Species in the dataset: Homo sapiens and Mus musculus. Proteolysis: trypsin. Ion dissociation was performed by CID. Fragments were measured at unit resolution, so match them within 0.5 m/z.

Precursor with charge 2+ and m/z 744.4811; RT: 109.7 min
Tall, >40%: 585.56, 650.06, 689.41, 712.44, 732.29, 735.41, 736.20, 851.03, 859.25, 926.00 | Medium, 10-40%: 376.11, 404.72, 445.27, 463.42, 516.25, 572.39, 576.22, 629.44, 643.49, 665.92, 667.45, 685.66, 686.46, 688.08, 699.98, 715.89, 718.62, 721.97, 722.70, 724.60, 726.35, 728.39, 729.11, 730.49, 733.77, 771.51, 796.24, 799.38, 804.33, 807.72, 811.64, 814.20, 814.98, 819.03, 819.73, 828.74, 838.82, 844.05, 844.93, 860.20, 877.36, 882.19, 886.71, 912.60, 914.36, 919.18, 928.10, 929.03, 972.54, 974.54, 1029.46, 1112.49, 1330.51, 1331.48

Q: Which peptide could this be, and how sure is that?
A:
1. [TMT6plex]-SQALGILLSK[TMT6plex] (near certain)

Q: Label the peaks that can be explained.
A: y1+ = 376.11; y2+ = 463.42; y3+ = 576.22; y4+ = 689.41; y6+ = 859.25; y7+ = 972.54; b2+ = 445.27; b3+ = 516.25; b4+ = 629.44; b6+ = 799.38; b7+ = 912.60; b9+ = 1112.49; parent-H2O++ = 735.41; y6+ 13C = 860.20

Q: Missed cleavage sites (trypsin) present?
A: Zero.

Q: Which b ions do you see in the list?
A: b2, b3, b4, b6, b7 and b9.